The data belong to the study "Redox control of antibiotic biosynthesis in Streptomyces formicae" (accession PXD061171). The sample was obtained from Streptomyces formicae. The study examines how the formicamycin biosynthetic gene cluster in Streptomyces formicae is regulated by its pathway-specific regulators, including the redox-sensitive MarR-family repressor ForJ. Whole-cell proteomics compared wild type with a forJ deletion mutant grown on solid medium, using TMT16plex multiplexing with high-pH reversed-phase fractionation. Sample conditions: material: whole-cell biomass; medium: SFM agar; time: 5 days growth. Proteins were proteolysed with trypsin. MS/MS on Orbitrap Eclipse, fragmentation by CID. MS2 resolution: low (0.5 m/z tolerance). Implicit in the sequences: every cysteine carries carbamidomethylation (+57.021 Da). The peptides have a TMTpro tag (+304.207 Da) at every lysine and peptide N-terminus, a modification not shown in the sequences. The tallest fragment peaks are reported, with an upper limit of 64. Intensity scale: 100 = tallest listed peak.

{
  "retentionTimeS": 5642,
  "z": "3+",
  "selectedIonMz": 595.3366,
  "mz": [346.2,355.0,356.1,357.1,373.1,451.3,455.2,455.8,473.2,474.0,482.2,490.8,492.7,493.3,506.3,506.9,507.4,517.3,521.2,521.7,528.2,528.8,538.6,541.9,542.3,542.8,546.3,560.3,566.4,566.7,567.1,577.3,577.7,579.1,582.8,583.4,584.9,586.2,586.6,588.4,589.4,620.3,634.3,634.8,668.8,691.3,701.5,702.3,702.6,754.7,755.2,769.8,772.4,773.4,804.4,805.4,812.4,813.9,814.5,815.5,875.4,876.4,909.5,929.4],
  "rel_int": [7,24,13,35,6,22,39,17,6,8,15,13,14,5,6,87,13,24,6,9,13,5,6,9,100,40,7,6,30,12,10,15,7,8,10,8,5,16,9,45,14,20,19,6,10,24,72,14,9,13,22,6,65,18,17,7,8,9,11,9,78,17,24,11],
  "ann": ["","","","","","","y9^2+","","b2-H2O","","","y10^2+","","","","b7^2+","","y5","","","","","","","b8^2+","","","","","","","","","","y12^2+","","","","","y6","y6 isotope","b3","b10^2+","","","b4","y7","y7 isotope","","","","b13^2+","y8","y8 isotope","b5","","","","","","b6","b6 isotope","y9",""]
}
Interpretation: DAEALAHAIASIAAR
Assignment confidence: confident, 99%
Alternative assignments: -
Calculated mass: 1782.9913 Da
Precursor error: -1.9 ppm
Share of listed intensity explained: 58%
Backbone bonds with an ion: 9 of 14
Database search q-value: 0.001
From protein: Polyketide synthase (KY5_6753, A0A291QJ79)
Residues the ladder does not order: D1-E3, S11-A13, A14-R15